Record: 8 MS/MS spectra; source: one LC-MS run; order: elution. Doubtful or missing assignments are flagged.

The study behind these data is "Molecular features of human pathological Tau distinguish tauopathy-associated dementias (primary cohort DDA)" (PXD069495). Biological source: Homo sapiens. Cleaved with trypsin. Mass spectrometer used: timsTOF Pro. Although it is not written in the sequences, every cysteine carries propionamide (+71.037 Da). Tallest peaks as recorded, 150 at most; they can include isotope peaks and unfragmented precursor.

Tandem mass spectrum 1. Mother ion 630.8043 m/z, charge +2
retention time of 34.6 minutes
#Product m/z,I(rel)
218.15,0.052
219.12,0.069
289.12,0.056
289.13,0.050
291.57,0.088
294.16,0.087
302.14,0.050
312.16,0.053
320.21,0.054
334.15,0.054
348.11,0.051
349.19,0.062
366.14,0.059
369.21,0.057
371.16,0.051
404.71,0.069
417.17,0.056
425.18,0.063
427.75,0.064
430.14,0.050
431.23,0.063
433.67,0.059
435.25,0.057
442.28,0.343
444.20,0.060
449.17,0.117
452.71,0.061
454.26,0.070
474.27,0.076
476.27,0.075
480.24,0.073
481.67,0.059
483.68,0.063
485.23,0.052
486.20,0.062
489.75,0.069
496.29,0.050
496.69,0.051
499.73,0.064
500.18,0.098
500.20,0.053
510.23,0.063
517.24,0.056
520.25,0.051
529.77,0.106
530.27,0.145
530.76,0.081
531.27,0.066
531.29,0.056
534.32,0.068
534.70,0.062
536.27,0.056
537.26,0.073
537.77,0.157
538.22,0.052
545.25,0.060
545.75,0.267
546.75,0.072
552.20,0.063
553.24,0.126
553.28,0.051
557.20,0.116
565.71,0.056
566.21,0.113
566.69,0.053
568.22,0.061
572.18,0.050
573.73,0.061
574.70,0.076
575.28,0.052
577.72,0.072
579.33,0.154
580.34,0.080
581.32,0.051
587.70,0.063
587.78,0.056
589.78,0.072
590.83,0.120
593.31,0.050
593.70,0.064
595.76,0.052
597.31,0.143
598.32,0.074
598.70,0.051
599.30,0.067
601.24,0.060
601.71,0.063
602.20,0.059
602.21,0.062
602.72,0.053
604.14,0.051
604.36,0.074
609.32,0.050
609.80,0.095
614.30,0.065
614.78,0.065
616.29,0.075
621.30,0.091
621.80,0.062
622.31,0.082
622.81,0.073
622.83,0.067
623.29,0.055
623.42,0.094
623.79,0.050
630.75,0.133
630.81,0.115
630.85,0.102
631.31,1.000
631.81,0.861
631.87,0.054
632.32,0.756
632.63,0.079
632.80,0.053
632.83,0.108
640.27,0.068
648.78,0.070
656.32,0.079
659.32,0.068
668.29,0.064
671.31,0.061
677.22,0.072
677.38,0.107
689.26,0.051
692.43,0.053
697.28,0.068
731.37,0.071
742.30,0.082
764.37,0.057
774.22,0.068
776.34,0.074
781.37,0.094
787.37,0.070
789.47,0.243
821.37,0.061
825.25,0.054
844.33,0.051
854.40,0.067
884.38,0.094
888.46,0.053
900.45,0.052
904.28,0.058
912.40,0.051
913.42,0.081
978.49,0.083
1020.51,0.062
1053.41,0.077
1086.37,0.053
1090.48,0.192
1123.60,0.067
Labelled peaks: y2 +AK = 218.15, y3 +M = 349.19, y4 +M = 480.24, y5 +L = 593.31, y7²⁺ +CH = 452.71, y8²⁺ +E = 517.24, y9 +G = 1090.48, y9²⁺ = 545.75, b6 = 668.29, b7 +L = 781.37, b8 +M = 912.40, y7-NH3²⁺ = 444.20
First choice: GLGECHLMMAK, 90%
Share of listed intensity explained: 8%

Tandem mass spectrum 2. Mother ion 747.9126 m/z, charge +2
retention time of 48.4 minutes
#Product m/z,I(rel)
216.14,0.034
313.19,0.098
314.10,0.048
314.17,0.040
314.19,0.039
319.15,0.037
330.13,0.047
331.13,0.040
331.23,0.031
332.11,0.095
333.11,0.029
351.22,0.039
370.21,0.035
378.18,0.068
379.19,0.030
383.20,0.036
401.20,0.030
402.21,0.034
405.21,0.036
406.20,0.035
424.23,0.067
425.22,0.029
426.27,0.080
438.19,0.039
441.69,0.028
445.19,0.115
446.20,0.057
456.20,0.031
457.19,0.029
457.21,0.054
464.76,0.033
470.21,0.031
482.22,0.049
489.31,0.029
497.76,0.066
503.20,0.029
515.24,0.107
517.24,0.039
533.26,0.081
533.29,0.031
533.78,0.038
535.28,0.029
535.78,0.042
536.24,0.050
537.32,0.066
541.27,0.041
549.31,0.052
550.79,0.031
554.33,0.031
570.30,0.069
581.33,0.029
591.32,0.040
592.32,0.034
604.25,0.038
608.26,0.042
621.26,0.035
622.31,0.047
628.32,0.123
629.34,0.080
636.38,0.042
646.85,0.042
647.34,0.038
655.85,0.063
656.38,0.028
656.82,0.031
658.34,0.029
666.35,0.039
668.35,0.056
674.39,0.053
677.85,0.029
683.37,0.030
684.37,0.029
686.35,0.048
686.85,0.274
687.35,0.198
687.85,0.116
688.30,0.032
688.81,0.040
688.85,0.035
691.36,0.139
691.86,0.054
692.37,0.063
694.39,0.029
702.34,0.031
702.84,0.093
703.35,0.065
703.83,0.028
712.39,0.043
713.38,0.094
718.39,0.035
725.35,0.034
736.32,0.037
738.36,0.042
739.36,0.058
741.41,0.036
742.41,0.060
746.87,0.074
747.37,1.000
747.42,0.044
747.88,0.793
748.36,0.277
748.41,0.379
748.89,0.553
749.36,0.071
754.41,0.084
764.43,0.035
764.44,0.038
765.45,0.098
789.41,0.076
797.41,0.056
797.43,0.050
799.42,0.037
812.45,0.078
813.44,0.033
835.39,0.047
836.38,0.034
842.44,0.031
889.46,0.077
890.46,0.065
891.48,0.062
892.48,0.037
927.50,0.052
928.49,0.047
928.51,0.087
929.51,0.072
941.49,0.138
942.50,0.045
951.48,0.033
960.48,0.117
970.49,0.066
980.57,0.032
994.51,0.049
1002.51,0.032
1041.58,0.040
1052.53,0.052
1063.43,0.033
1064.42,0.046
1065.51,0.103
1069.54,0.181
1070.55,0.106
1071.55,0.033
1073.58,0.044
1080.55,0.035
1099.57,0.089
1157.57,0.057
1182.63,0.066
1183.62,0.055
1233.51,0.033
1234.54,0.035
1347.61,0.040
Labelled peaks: y3 +CGK = 378.18, y4 +H = 515.24, y5 +L = 628.32, y6 +L = 741.41, y7 +A = 812.45, y8 +E = 941.49, y9 +Q = 1069.54, y9²⁺ = 535.28, y10 +L = 1182.63, y11²⁺ +Q = 655.85, y12²⁺ +A = 691.36, b3 +IAQ = 313.19, b4 +L = 426.27, b5 +Q = 554.33, b6 +E = 683.37, b7 +A = 754.41, b9 +LL = 980.57, y9-NH3 = 1052.53, y11-H2O²⁺ = 646.85, y11-NH3²⁺ = 647.34, b6-NH3 = 666.35, int QLQ = 370.21, b3 isotope = 314.19, y3 isotope = 379.19, y12²⁺ isotope = 691.86, y12²⁺ 2nd isotope = 692.37, y8 isotope = 942.50
First choice: IAQLQEALLHCGK, 99%
Share of listed intensity explained: 17%

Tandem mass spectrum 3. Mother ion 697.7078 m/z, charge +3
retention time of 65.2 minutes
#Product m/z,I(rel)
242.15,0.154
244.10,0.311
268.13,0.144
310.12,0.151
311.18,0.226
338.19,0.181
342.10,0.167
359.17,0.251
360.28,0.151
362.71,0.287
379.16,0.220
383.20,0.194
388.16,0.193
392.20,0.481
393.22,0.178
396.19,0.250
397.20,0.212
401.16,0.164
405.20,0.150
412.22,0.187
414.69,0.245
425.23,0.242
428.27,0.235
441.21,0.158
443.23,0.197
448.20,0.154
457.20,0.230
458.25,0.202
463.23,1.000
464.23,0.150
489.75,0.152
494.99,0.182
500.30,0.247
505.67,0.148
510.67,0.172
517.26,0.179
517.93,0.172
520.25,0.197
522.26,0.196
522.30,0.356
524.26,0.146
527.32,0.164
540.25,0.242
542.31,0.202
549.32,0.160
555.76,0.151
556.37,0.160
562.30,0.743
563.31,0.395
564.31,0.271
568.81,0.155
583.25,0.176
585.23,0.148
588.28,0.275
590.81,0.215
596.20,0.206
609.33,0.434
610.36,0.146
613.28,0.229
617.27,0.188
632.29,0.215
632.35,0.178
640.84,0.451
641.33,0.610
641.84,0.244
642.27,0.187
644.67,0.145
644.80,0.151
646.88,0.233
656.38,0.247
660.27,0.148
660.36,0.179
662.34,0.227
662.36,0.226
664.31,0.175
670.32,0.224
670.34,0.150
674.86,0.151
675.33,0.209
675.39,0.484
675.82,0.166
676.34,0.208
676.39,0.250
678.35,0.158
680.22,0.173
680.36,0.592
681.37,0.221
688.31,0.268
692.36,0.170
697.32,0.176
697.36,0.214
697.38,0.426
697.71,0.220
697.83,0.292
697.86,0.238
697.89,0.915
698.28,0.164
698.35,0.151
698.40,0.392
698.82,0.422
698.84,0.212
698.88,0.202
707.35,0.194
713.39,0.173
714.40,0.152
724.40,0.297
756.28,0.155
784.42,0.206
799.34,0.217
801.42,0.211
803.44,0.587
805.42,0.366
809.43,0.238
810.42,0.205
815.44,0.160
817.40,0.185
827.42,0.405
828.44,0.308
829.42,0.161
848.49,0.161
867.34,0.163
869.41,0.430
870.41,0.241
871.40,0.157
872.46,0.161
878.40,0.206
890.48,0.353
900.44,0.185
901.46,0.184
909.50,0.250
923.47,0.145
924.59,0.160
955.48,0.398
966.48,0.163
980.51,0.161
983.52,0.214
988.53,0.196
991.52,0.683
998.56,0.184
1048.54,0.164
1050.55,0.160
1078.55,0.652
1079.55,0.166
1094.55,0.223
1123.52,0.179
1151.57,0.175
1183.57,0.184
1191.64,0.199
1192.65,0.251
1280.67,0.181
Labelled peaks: y3 +CAK = 392.20, y4 +A = 463.23, y5 +V = 562.30, y6 +L = 675.39, y6²⁺ = 338.19, y7 +Q = 803.44, y8 +S = 890.48, y9 +T = 991.52, y10 +S = 1078.55, y11 +L = 1191.64, b6 = 527.32, b8 +QC = 829.42, b9 +A = 900.44, y8-H2O = 872.46, y5 isotope = 563.31, y5 2nd isotope = 564.31, y6 isotope = 676.39, y10 isotope = 1079.55, y11 isotope = 1192.65
First choice: VIAAATQCALSTSQLVACAK, 99%
Share of listed intensity explained: 20%

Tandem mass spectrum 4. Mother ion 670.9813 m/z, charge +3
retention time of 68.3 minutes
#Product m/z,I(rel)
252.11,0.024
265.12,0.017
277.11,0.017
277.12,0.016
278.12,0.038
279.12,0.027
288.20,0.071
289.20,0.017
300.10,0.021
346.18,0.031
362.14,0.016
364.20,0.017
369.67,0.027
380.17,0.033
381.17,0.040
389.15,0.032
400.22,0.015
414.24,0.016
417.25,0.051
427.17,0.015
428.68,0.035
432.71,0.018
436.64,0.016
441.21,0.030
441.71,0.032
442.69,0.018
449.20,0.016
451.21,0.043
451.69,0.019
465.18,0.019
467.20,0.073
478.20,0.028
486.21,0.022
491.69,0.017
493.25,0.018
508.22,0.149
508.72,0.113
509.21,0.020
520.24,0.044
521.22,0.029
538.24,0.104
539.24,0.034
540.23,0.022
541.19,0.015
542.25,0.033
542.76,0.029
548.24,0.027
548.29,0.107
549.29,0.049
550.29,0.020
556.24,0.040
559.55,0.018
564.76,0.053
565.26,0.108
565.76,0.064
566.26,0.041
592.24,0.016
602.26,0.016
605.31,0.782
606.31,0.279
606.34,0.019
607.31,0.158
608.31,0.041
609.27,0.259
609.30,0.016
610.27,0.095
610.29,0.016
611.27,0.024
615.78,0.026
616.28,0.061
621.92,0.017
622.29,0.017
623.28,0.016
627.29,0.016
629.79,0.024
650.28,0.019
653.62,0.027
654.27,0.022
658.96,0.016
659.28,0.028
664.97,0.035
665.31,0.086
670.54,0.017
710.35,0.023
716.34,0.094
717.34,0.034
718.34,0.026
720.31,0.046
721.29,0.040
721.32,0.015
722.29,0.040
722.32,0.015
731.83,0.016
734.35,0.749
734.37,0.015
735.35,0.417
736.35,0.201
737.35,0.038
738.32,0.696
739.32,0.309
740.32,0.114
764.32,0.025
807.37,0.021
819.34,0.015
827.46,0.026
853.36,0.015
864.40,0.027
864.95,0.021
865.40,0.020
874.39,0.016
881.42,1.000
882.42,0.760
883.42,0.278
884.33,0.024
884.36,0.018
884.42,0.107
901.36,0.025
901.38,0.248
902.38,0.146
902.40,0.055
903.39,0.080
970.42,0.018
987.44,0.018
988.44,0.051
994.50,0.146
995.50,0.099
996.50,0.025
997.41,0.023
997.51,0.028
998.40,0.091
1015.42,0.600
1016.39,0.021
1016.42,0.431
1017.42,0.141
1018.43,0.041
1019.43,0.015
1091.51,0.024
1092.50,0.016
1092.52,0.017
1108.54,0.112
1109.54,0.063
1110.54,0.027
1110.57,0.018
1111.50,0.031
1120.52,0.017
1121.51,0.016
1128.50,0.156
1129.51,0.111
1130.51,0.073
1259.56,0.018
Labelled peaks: y5 = 548.29, b6 = 738.32, b7 +Y = 901.38, b10 +GLG = 1128.50, b11 +M = 1259.56, y7-H2O = 734.35, b5-H2O = 592.24, b6-H2O = 720.31, b6-NH3 = 721.29, b7-NH3 = 884.36, b10-NH3 = 1111.50, precursor-H2O³⁺ = 664.97, precursor-NH3³⁺ = 665.31, y5 isotope = 549.29, y5 2nd isotope = 550.29, b6-H2O isotope = 721.32, y7-H2O isotope = 735.35, y7-H2O 2nd isotope = 736.35, y7-H2O 3rd isotope = 737.35, b6 isotope = 739.32, b6 2nd isotope = 740.32, b10 isotope = 1129.51, b10 2nd isotope = 1130.51
First choice: MVEYSQYGLGMGFSQASR, 50%; or MVEYSQYGGLMGFSQASR, 10%; or MVEYSQYGLGMFGSQASR, 10%; or something else, 30%
The peaks leave doubt about the order of one residue pair.

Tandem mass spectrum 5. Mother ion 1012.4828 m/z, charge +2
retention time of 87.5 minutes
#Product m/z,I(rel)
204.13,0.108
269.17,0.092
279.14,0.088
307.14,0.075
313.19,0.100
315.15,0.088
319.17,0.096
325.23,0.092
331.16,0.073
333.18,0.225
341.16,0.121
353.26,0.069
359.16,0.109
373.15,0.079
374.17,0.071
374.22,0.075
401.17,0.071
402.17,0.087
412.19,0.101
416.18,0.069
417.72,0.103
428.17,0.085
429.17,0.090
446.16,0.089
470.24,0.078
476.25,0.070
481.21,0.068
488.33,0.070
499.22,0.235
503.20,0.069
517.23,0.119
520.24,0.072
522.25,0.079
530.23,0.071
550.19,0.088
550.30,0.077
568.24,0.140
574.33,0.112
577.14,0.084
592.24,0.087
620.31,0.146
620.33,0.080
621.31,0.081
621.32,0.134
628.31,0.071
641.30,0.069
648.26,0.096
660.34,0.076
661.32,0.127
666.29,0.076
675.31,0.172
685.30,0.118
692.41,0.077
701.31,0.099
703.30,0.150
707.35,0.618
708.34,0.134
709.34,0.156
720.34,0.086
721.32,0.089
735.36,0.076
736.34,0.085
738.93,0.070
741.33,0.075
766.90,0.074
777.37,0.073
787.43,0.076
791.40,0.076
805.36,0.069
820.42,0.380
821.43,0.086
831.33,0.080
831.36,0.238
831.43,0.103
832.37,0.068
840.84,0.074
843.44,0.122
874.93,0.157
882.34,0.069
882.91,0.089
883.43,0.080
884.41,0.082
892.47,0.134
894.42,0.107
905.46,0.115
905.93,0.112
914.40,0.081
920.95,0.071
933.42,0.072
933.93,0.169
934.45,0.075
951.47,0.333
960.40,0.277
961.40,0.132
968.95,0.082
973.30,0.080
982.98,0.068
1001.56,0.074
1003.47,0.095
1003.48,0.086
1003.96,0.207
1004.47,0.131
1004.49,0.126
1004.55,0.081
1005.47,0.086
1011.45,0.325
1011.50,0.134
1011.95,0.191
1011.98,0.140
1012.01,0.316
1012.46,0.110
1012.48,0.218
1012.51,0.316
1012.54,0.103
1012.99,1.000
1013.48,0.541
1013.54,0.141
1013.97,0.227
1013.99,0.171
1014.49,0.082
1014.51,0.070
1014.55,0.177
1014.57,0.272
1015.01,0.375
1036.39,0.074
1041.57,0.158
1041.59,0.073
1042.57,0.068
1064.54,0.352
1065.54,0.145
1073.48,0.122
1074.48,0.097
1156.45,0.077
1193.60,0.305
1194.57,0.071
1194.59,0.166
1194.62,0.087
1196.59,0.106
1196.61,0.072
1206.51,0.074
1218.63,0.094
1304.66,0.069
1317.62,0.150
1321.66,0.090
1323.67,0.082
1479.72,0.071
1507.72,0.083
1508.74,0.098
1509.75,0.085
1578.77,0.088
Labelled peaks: y3 +GEK = 333.18, y5 +CL = 620.31, y6 +S = 707.35, y7 +L = 820.42, y8 +M = 951.47, y9 +I = 1064.54, y10 +E = 1193.60, y11 +Q = 1321.66, y11²⁺ = 661.32, y12 +W = 1507.72, y13 +A = 1578.77, y15²⁺ +GE = 882.91, y17²⁺ +AT = 968.95, b6 = 517.23, b7 +W = 703.30, b8 +Q = 831.36, b9 +E = 960.40, b10 +I = 1073.48, b12 +ML = 1317.62, y8-NH3 = 934.45, b5-H2O = 428.17, b6-H2O = 499.22, b7-H2O = 685.30, a7 = 675.31, precursor-H2O²⁺ = 1003.47, precursor-NH3²⁺ = 1003.96, int EIM = 374.17, y5 isotope = 621.31, y7 isotope = 821.43, b8 isotope = 832.37, b9 isotope = 961.40, precursor-NH3²⁺ isotope = 1004.47, y9 isotope = 1065.54, b10 isotope = 1074.48, y10 isotope = 1194.59
First choice: SATGEAWQEIMLSCLGEK, 99%
Share of listed intensity explained: 31%

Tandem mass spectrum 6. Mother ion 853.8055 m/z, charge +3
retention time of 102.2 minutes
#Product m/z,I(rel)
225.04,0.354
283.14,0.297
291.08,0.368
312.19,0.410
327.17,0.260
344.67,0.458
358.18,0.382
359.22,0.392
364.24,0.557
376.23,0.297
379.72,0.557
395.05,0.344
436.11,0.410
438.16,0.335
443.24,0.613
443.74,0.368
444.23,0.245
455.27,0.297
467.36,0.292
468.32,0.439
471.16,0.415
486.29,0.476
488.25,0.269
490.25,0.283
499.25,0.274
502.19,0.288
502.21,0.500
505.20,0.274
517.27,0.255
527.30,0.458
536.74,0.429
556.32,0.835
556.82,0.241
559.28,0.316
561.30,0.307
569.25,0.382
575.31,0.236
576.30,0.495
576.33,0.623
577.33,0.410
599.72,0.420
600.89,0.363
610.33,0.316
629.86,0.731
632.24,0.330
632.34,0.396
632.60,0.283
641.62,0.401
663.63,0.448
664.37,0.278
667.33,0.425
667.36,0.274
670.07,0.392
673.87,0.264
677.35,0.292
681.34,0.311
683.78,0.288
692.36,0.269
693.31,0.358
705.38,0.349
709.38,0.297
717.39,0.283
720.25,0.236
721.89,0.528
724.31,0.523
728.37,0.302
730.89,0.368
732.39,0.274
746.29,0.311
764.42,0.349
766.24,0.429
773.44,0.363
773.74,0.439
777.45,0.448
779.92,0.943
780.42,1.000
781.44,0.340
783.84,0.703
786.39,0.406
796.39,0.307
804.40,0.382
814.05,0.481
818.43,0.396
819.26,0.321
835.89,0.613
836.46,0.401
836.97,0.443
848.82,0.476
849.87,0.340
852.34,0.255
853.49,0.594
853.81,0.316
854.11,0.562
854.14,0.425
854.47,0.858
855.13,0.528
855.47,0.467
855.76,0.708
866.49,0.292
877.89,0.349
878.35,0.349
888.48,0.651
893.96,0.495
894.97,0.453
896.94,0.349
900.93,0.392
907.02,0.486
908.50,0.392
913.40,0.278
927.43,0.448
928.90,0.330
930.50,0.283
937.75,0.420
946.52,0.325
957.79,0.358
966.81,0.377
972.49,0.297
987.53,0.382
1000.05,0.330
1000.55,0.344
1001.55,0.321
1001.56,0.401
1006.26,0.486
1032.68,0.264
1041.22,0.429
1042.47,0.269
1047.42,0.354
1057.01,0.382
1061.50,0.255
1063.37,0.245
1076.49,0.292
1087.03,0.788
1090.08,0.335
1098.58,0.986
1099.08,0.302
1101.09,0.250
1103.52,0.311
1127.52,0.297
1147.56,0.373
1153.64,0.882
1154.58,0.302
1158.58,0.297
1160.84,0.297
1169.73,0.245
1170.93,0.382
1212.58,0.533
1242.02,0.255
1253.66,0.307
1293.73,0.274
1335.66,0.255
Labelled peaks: y5 = 561.30, y7 +VL = 773.44, y8 +D = 888.48, y9 +L = 1001.56, y14²⁺ = 781.44, y20²⁺ = 1098.58, b3 +ILH = 364.24, b8²⁺ = 443.24, b10²⁺ +IL = 556.32, b11²⁺ +F = 629.86, b14²⁺ +SNV = 779.92, b15²⁺ +L = 836.46, b16²⁺ +D = 893.96, b18²⁺ +VL = 1000.05, y20-NH3²⁺ = 1090.08, y21-NH3²⁺ = 1158.58, b12-H2O²⁺ = 664.37, b13-NH3²⁺ = 721.89, precursor³⁺ = 853.81, b8²⁺ isotope = 443.74, b10²⁺ isotope = 556.82, b14²⁺ isotope = 780.42, b15²⁺ isotope = 836.97, precursor³⁺ isotope = 854.14, precursor³⁺ 2nd isotope = 854.47, b18²⁺ isotope = 1000.55, y20²⁺ isotope = 1099.08
First choice: ILHPSEAHILFSNVLDVLAVSER, 90%
Share of listed intensity explained: 23%

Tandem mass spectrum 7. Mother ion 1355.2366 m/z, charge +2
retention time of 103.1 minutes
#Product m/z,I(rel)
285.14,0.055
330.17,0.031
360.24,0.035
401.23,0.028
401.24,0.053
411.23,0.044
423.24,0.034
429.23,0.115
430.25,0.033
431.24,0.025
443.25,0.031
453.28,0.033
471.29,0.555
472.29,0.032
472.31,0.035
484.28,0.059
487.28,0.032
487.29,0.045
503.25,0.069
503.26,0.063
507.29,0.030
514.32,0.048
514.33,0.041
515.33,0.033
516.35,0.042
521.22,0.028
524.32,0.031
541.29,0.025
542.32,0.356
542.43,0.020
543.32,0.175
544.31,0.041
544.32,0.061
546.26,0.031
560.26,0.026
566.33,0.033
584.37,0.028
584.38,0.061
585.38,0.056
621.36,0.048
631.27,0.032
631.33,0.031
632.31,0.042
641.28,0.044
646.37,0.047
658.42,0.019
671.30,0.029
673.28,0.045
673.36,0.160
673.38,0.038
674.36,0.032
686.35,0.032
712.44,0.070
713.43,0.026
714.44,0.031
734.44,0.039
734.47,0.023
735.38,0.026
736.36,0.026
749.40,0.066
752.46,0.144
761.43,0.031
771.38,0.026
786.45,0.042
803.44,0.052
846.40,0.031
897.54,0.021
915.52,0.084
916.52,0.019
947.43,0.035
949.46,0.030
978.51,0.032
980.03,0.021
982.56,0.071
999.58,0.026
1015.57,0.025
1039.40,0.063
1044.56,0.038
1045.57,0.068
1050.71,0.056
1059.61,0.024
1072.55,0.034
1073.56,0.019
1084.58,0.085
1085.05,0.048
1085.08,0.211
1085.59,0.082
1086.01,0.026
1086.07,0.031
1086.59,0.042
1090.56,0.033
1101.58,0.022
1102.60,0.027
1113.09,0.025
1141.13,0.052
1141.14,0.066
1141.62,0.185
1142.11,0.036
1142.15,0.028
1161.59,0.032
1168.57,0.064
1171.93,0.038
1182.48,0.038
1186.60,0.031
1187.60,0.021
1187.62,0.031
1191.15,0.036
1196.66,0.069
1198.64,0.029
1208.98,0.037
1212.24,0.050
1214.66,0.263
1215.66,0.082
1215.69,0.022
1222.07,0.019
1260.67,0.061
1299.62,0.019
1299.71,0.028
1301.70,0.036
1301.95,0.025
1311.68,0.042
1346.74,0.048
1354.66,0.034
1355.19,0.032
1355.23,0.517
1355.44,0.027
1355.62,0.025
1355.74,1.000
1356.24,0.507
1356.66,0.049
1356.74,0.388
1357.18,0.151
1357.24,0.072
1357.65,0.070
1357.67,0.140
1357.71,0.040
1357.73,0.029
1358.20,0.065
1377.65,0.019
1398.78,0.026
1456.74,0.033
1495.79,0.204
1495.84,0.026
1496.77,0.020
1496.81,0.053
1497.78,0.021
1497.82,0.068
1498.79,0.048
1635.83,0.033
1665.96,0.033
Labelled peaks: y5 = 471.29, y6 +L = 584.37, y8 +GA = 712.44, y10 +CW = 1072.55, y11 +N = 1186.60, y12 +L = 1299.71, y13 +V = 1398.78, y14 +P = 1495.79, y20²⁺ = 1084.58, y21²⁺ +L = 1141.13, b3 +ESL = 330.17, b4 +V = 429.23, b5 +L = 542.32, b7 +PI = 752.46, b8 +Y = 915.52, b9 +E = 1044.56, b10 +G = 1101.58, b11 +I = 1214.66, b4-H2O = 411.23, b5-H2O = 524.32, b6-H2O = 621.36, b7-H2O = 734.44, b11-H2O = 1196.66, a4 = 401.24, a5 = 514.32, precursor-NH3²⁺ = 1346.74, precursor²⁺ = 1355.23, int LPIY = 487.29, int PIYE = 503.25, int PIYEGI = 673.36, b5 isotope = 543.32, b5 2nd isotope = 544.32, b8 isotope = 916.52, y10 isotope = 1073.56, y20²⁺ isotope = 1085.08, y20²⁺ 2nd isotope = 1085.59, y11 isotope = 1187.60, b11 isotope = 1215.66, precursor²⁺ isotope = 1355.74, precursor²⁺ 2nd isotope = 1356.24, precursor²⁺ 3rd isotope = 1356.74
First choice: ESLVLPIYEGIPVLNCWGALPLGGK, 98%
Share of listed intensity explained: 57%

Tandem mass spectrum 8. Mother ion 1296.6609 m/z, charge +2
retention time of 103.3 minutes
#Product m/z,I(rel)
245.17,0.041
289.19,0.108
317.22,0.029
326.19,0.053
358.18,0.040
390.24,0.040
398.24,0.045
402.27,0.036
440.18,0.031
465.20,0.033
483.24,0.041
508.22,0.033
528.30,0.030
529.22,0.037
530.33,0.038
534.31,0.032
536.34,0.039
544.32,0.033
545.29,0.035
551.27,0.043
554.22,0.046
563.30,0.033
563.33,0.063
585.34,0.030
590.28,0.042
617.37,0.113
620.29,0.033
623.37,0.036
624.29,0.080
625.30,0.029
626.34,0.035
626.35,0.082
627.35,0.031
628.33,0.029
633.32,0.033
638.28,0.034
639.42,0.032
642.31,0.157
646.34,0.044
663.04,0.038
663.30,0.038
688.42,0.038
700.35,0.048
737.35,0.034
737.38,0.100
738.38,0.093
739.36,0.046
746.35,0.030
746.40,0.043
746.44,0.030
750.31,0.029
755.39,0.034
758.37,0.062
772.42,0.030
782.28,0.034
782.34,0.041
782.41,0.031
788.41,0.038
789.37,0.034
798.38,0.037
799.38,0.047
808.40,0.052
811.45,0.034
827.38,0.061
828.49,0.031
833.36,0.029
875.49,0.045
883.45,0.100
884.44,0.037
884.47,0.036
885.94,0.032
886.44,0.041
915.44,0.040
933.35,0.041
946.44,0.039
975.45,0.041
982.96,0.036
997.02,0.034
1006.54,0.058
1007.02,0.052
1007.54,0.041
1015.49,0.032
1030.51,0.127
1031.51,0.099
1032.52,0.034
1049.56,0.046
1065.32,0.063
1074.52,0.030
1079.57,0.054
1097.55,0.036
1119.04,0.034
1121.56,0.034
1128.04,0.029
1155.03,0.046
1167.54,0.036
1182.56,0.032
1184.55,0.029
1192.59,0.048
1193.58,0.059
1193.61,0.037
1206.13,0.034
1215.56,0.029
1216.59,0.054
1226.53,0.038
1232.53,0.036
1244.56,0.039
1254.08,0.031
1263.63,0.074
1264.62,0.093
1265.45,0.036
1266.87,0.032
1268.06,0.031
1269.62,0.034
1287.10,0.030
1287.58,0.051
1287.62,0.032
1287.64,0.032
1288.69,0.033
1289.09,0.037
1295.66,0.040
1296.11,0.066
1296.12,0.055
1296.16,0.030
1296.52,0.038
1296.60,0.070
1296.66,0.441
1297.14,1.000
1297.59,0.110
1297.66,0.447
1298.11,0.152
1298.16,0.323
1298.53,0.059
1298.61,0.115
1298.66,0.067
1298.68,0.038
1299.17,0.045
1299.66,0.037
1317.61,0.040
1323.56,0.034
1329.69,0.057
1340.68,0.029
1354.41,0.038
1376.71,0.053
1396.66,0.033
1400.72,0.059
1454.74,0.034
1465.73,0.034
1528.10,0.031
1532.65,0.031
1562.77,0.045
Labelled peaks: y3 +AAK = 289.19, y4 +L = 402.27, y5 +Q = 530.33, y6 +S = 617.37, y9 +NFQ = 1006.54, y10 +D = 1121.56, y11 +A = 1192.59, y12 +A = 1263.63, y13 +L = 1376.71, y14 +W = 1562.77, b5 = 529.22, b6 +I = 642.31, b7 +L = 755.39, b8 +Q = 883.45, b9 +F = 1030.51, b10 +W = 1216.59, b11 +L = 1329.69, b12 +A = 1400.72, b6-H2O = 624.29, b7-H2O = 737.38, b13-NH3 = 1454.74, precursor-H2O²⁺ = 1287.64, precursor²⁺ = 1296.66, b6-H2O isotope = 625.30, y9 isotope = 1007.54, b9 isotope = 1031.51, y11 isotope = 1193.58
First choice: EDAVNILQFWLAADNFQSQLAAK, 98%
Share of listed intensity explained: 24%